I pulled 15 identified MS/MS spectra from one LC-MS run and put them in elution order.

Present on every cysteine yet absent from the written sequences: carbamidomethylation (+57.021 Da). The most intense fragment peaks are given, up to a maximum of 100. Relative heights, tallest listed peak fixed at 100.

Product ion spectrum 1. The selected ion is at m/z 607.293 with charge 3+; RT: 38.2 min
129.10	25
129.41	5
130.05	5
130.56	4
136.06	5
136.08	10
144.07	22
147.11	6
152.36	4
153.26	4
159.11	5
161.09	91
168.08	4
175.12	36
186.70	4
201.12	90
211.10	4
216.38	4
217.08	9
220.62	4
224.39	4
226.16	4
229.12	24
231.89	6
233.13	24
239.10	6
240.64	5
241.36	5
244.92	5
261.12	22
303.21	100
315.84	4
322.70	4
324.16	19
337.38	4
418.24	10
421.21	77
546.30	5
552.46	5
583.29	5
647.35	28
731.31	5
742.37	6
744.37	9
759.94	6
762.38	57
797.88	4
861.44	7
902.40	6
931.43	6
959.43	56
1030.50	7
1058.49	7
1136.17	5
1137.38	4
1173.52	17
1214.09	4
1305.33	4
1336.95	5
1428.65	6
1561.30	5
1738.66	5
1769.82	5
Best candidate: DLIRDECGVDTQDKR
Assignment confidence: 99%
Mods: only the fixed ones
Marked peaks: 175.12 is y1, 303.21 is y2, 418.24 is y3, 546.30 is y4, 647.35 is y5, 762.38 is y6, 861.44 is y7, 229.12 is b2, 742.37 is b6, 902.40 is b7, 959.43 is b8, 1058.49 is b9, 1173.52 is b10, 744.37 is y6-H2O, 201.12 is a2, 931.43 is a8, 1030.50 is a9, 217.08 is DT internal

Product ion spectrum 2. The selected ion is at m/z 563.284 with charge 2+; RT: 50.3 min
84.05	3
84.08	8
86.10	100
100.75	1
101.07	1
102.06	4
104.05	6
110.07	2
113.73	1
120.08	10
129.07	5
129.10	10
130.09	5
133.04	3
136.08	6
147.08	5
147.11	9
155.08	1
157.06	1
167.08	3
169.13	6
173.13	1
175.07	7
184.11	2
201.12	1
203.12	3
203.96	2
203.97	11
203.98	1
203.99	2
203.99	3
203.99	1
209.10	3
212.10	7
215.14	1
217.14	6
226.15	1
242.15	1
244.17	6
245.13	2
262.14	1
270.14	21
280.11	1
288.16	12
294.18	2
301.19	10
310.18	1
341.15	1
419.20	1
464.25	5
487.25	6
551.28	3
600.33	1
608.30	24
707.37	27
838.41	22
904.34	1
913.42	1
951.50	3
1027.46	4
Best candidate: SSIMVGSYGPK
Assignment confidence: 99%
Mods: none
Marked peaks: 147.11 is y1, 244.17 is y2, 301.19 is y3, 464.25 is y4, 551.28 is y5, 608.30 is y6, 707.37 is y7, 838.41 is y8, 951.50 is y9, 175.07 is b2, 288.16 is b3, 419.20 is b4, 129.10 is y1-H2O, 130.09 is y1-NH3, 226.15 is y2-H2O, 157.06 is b2-H2O, 270.14 is b3-H2O, 147.08 is a2, 155.08 is GP internal, 173.13 is SI-CO internal, 201.12 is SI internal, 217.14 is IM-CO internal, 245.13 is IM internal, 84.08 is imm. K-NH3, 86.10 is imm. L/I, 104.05 is imm. M, 136.08 is imm. Y

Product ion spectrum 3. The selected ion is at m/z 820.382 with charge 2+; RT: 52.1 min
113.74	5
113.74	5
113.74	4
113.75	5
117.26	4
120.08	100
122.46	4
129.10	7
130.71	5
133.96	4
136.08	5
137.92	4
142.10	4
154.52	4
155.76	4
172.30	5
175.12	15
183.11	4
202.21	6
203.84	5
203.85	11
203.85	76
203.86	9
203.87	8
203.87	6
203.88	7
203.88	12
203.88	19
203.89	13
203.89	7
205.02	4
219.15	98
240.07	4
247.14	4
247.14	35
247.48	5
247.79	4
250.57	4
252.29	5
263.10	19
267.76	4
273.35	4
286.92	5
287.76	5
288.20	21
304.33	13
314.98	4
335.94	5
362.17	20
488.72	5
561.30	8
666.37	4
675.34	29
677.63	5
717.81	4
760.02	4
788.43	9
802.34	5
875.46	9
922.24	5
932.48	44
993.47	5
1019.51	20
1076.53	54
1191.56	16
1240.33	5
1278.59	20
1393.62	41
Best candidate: VFDSDGSGSINSGELR
Assignment confidence: 99%
Mods: none
Marked peaks: 175.12 is y1, 288.20 is y2, 561.30 is y5, 675.34 is y6, 788.43 is y7, 875.46 is y8, 932.48 is y9, 1019.51 is y10, 1076.53 is y11, 1191.56 is y12, 1278.59 is y13, 1393.62 is y14, 247.14 is b2, 362.17 is b3, 219.15 is a2, 263.10 is FD internal, 120.08 is imm. F

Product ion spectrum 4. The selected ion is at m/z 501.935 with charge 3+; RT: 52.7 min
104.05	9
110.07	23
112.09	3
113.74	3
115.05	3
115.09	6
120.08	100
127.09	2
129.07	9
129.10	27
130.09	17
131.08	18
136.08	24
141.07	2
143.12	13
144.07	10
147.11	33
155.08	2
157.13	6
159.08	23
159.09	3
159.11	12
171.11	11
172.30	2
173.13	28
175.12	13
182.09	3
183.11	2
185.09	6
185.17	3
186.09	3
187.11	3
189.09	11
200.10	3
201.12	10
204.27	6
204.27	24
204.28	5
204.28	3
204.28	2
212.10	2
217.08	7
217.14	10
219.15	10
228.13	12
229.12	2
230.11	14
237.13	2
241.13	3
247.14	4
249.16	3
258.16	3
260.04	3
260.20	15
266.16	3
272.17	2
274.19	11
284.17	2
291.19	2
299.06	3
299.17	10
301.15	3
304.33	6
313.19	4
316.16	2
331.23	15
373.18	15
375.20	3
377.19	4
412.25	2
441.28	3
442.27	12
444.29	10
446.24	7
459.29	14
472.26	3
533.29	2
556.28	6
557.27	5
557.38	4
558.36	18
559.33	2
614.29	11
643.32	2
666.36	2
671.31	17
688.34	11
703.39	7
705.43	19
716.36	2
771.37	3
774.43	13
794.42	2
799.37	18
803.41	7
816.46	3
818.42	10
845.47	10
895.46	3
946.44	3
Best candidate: DTRPSGGQFVQALK
Assignment confidence: 99%
Mods: none
Marked peaks: 147.11 is y1, 260.20 is y2, 331.23 is y3, 459.29 is y4, 558.36 is y5, 705.43 is y6, 217.08 is b2, 373.18 is b3, 557.27 is b5, 614.29 is b6, 671.31 is b7, 799.37 is b8, 946.44 is b9, 129.10 is y1-H2O, 130.09 is y1-NH3, 441.28 is y4-H2O, 442.27 is y4-NH3, 816.46 is y7-NH3, 189.09 is a2, 643.32 is a7, 771.37 is a8, 299.17 is VQA internal, 313.19 is QAL internal, 375.20 is QFV internal, 412.25 is VQAL internal, 446.24 is FVQA internal, 112.09 is imm. R-NH3, 120.08 is imm. F

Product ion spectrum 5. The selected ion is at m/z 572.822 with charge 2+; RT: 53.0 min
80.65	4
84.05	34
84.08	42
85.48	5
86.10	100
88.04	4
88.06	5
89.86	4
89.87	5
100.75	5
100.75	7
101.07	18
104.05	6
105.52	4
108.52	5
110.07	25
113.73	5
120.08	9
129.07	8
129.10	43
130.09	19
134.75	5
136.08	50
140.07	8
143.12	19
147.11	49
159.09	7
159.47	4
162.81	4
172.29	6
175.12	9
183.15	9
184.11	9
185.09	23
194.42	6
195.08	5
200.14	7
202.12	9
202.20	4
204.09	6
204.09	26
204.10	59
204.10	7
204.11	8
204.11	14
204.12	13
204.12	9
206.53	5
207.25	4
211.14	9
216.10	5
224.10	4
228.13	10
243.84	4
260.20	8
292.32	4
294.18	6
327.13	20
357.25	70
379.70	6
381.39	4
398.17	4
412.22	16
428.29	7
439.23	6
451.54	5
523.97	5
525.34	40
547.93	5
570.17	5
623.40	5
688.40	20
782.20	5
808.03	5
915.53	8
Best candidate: QTGGLYPAPLK
Assignment confidence: 99%
Mods: none
Marked peaks: 147.11 is y1, 260.20 is y2, 357.25 is y3, 428.29 is y4, 525.34 is y5, 688.40 is y6, 915.53 is y9, 129.10 is y1-H2O, 130.09 is y1-NH3, 327.13 is b4-NH3, 439.23 is b5-H2O, 101.07 is a1, 202.12 is a2, 183.15 is PL-CO internal, 211.14 is PL internal, 216.10 is TGG internal, 228.13 is GGL internal, 84.05 is imm. Q-NH3, 84.08 is imm. K-NH3, 86.10 is imm. L/I, 136.08 is imm. Y

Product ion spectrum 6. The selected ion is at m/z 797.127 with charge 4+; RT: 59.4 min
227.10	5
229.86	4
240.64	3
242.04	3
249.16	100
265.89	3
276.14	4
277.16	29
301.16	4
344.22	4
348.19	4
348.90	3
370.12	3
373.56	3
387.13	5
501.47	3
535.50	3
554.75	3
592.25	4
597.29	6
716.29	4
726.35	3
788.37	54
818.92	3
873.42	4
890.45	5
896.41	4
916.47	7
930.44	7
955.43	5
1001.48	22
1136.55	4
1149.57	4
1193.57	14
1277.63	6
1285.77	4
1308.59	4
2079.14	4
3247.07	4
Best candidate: LYASGRPEQFQPECTLDGGYKPVQCER
Assignment confidence: 90%
Mods: only the fixed ones
Marked peaks: 592.25 is y4, 788.37 is y6, 916.47 is y7, 1136.55 is y9, 1193.57 is y10, 597.29 is y10²⁺, 1308.59 is y11, 277.16 is b2, 348.19 is b3, 1149.57 is b10, 1277.63 is b11, 930.44 is b16-H2O²⁺, 249.16 is a2, 227.10 is PE internal, 276.14 is QF internal, 301.16 is SGR internal, 387.13 is PEC internal, 716.29 is PECTLD internal

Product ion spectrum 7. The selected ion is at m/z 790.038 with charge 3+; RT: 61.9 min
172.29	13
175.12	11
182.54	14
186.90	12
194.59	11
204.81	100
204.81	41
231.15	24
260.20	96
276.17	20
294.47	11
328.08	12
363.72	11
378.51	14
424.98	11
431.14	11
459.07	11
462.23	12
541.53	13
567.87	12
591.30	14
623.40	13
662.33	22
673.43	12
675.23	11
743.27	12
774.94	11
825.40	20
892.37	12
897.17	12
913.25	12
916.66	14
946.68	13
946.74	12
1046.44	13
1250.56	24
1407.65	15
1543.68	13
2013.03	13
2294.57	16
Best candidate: KFADDGEELLSSNHYASDEIK
Assignment confidence: 90%
Mods: none
Marked peaks: 260.20 is y2, 591.30 is y5, 662.33 is y6, 825.40 is y7, 1250.56 is y11, 276.17 is b2, 462.23 is b4, 892.37 is b8, 1046.44 is b19-NH3²⁺, 431.14 is DGEE internal

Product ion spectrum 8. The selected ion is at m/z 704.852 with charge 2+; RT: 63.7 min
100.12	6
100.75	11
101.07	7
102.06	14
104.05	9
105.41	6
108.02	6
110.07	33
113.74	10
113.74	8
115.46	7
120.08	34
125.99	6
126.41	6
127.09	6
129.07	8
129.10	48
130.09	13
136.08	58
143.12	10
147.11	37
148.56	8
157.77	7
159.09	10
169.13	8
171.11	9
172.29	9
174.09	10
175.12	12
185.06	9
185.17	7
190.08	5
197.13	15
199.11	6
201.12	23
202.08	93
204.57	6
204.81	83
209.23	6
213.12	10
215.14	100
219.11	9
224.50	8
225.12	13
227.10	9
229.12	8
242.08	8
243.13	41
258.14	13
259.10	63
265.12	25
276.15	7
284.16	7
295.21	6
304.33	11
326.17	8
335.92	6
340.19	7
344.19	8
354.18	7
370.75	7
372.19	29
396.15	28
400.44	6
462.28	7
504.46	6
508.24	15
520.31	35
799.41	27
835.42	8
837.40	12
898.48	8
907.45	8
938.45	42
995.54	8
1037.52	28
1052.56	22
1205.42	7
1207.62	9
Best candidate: NSGLVTTVETMEK
Assignment confidence: 99%
Mods: none
Marked peaks: 147.11 is y1, 276.15 is y2, 508.24 is y4, 837.40 is y7, 938.45 is y8, 1037.52 is y9, 1207.62 is y11, 202.08 is b2, 259.10 is b3, 372.19 is b4, 129.10 is y1-H2O, 130.09 is y1-NH3, 258.14 is y2-H2O, 185.06 is b2-NH3, 242.08 is b3-NH3, 354.18 is b4-H2O, 174.09 is a2, 344.19 is a4, 102.06 is imm. E, 104.05 is imm. M
Probably co-isolated: EIIGPVAEHMLAK [z=2] - 243.13 is b2, 462.28 is y4, 799.41 is y7, 898.48 is y8, 995.54 is y9, 1052.56 is y10

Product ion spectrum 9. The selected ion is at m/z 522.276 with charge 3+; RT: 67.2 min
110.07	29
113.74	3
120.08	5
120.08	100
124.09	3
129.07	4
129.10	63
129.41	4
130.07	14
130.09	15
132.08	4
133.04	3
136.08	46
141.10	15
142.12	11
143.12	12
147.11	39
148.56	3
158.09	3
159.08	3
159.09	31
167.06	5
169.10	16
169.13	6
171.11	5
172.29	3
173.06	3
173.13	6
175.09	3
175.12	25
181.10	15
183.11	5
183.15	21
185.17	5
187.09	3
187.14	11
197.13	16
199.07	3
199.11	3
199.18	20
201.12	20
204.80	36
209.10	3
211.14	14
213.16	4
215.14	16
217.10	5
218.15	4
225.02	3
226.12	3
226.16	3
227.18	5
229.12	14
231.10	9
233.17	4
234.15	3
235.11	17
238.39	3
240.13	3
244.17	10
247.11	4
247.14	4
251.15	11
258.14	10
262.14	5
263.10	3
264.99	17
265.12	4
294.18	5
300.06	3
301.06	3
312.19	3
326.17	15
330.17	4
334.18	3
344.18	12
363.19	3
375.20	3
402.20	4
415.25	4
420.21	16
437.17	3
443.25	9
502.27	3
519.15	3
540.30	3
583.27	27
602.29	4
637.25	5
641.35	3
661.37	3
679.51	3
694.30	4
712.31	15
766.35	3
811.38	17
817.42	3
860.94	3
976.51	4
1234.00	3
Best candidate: LTEVPTIVEYGTDK
Assignment confidence: 99%
Mods: none
Marked peaks: 147.11 is y1, 262.14 is y2, 363.19 is y3, 420.21 is y4, 583.27 is y5, 712.31 is y6, 811.38 is y7, 215.14 is b2, 344.18 is b3, 443.25 is b4, 540.30 is b5, 641.35 is b6, 129.10 is y1-H2O, 130.09 is y1-NH3, 402.20 is y4-H2O, 694.30 is y6-H2O, 197.13 is b2-H2O, 326.17 is b3-H2O, 187.14 is a2, 415.25 is a4, 294.18 is PTI-H2O internal, 312.19 is PTI internal, 330.17 is TEV internal, 437.17 is YGTD internal, 136.08 is imm. Y

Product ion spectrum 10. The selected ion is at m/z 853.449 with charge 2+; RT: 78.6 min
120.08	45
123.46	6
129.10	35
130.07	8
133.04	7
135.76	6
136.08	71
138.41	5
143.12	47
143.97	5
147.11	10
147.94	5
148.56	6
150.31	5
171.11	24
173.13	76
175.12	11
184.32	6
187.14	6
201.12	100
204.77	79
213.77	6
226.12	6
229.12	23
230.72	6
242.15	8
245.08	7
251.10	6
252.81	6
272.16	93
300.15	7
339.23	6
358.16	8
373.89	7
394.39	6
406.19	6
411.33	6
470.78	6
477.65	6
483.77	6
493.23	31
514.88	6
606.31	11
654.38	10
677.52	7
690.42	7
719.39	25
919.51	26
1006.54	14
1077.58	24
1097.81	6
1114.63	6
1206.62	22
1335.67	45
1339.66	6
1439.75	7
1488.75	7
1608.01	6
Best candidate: SLAVEEASTVLLSSGDK
Assignment confidence: 99%
Mods: none
Marked peaks: 147.11 is y1, 406.19 is y4, 493.23 is y5, 606.31 is y6, 719.39 is y7, 919.51 is y9, 1006.54 is y10, 1077.58 is y11, 1206.62 is y12, 1335.67 is y13, 201.12 is b2, 272.16 is b3, 129.10 is y1-H2O, 1488.75 is y15-NH3, 173.13 is a2, 143.12 is AV-CO internal, 171.11 is AV internal, 229.12 is VE internal, 300.15 is AVE internal, 358.16 is VEE internal

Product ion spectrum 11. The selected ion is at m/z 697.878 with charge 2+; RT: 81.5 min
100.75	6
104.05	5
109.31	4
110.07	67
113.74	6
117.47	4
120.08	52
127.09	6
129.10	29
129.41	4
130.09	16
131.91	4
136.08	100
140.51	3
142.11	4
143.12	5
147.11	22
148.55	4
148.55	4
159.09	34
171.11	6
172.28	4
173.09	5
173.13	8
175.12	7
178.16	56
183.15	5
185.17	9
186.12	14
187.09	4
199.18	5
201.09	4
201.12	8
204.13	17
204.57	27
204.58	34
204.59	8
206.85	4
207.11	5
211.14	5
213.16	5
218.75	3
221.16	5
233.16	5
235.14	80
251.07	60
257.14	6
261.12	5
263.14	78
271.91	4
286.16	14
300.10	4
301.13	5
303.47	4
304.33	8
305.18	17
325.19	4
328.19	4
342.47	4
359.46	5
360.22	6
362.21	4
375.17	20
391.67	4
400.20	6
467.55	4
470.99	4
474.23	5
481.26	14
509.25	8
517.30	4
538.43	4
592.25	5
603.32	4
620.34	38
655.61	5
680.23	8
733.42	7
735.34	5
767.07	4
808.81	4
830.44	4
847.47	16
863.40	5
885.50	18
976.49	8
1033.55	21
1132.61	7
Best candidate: VYVWNLPYNVK
Assignment confidence: 99%
Mods: none
Marked peaks: 147.11 is y1, 360.22 is y3, 620.34 is y5, 733.42 is y6, 847.47 is y7, 1033.55 is y8, 1132.61 is y9, 263.14 is b2, 362.21 is b3, 129.10 is y1-H2O, 130.09 is y1-NH3, 603.32 is y5-NH3, 830.44 is y7-NH3, 235.14 is a2, 325.19 is NLP internal, 375.17 is PYN internal, 400.20 is VWN internal, 474.23 is PYNV internal, 136.08 is imm. Y, 159.09 is imm. W

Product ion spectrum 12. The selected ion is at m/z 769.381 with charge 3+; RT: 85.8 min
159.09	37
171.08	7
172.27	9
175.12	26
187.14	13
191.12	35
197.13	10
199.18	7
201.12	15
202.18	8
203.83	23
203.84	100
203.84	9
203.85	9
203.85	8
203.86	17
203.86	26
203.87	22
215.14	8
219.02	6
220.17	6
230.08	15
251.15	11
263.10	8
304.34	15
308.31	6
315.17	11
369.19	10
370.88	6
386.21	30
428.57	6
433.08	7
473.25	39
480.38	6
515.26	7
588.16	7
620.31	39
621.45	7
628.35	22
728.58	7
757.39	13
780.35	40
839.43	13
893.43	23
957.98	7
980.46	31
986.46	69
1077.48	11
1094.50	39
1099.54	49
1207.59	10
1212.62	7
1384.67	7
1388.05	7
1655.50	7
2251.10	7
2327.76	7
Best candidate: HLYTLEGGDIINSLCFSPNR
Assignment confidence: 99%
Mods: only the fixed ones
Marked peaks: 175.12 is y1, 386.21 is y3, 473.25 is y4, 620.31 is y5, 780.35 is y6, 893.43 is y7, 980.46 is y8, 1094.50 is y9, 1207.59 is y10, 251.15 is b2, 515.26 is b4, 628.35 is b5, 757.39 is b6, 986.46 is b9, 1099.54 is b10, 1212.62 is b11, 369.19 is y3-NH3, 1077.48 is y9-NH3, 187.14 is TL-CO internal, 197.13 is TL-H2O internal, 201.12 is SL internal, 215.14 is TL internal, 230.08 is GGD internal, 315.17 is INS internal

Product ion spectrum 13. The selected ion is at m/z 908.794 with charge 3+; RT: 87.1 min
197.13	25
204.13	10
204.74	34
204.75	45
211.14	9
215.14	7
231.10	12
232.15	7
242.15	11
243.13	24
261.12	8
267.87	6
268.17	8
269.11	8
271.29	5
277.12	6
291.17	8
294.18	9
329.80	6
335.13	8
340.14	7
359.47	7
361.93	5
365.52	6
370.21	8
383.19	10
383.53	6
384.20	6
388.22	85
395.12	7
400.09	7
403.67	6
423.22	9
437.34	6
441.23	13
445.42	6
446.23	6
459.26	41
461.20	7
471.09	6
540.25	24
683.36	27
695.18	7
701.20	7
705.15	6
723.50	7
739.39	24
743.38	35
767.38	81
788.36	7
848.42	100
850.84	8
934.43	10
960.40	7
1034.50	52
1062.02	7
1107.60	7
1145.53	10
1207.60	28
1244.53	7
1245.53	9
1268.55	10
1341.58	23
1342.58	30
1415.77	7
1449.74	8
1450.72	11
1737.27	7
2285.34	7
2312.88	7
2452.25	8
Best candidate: NRGPDQVPLTEIEIQWPYEAPSGK
Assignment confidence: 90%
Mods: none
Marked peaks: 204.13 is y2, 291.17 is y3, 388.22 is y4, 459.26 is y5, 848.42 is y8, 1034.50 is y9, 540.25 is b5, 767.38 is b7, 1207.60 is b11, 1449.74 is b13, 370.21 is y4-H2O, 1145.53 is y10-NH3, 739.39 is a7, 197.13 is VP internal, 211.14 is PL internal, 215.14 is LT internal, 231.10 is TE internal, 242.15 is IQ internal, 243.13 is EI internal, 261.12 is PY internal, 441.23 is PLTE internal, 461.20 is PYEA internal, 683.36 is PLTEIE internal
Probably co-isolated: MHAINGYFYGNLPGLDMCYGDSVK [z=3] - 269.11 is b2, 340.14 is b3, 934.43 is b8, 1244.53 is y11, 1268.55 is b11, 1341.58 is y12

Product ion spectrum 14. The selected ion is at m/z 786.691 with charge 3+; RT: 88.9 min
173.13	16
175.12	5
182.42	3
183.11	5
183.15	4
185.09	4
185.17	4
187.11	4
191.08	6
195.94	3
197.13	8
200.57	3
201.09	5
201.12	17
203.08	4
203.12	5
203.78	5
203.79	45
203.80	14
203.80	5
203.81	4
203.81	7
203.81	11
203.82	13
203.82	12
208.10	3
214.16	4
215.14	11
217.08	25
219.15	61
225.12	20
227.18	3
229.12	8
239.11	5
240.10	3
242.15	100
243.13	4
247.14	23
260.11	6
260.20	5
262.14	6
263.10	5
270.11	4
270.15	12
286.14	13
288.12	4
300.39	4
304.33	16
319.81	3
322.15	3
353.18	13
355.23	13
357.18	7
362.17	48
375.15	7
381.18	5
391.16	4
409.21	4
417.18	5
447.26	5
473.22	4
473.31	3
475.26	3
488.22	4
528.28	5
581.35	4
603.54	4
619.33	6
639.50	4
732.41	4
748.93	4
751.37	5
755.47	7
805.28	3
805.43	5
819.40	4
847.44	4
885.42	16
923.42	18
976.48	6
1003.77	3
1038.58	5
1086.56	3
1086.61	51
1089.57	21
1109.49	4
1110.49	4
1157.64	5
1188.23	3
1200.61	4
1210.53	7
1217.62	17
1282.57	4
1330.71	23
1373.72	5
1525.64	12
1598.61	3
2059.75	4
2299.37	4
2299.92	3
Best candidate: VFDIGAMVDEATADGDRGEFDK
Assignment confidence: 90%
Mods: none
Marked peaks: 262.14 is y2, 409.21 is y3, 751.37 is y6, 923.42 is y8, 1109.49 is y10, 1210.53 is y11, 1525.64 is y14, 247.14 is b2, 362.17 is b3, 475.26 is b4, 219.15 is a2, 447.26 is a4, 1110.49 is y10 iso1
Probably co-isolated: LQIQLEDITEELK [z=2] - 242.15 is b2, 260.20 is y2, 355.23 is b3, 619.33 is y5, 732.41 is y6, 847.44 is y7, 976.48 is y8, 1089.57 is y9, 1217.62 is y10, 1330.71 is y11

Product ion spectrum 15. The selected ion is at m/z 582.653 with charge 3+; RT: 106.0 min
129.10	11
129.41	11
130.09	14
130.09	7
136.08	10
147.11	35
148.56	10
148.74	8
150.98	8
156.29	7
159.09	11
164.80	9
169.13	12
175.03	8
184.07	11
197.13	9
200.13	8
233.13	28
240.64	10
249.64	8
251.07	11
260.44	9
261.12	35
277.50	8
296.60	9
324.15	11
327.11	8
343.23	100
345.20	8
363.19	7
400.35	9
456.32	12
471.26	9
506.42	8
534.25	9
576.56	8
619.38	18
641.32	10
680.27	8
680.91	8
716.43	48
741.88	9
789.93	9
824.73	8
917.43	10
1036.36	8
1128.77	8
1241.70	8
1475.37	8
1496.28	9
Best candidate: WHLGFFELPYIPVK
Assignment confidence: 99%
Mods: none
Marked peaks: 147.11 is y1, 343.23 is y3, 456.32 is y4, 619.38 is y5, 716.43 is y6, 324.15 is b2, 641.32 is b5, 917.43 is b7, 129.10 is y1-H2O, 130.09 is y1-NH3, 741.88 is b12-H2O²⁺, 169.13 is PV-CO internal, 197.13 is PV internal, 233.13 is PY-CO internal, 261.12 is PY internal, 471.26 is PYIP internal, 136.08 is imm. Y, 159.09 is imm. W

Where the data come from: The protein sample was treated with trypsin for digestion. The mass spectrometer used for acquisition was Q Exactive.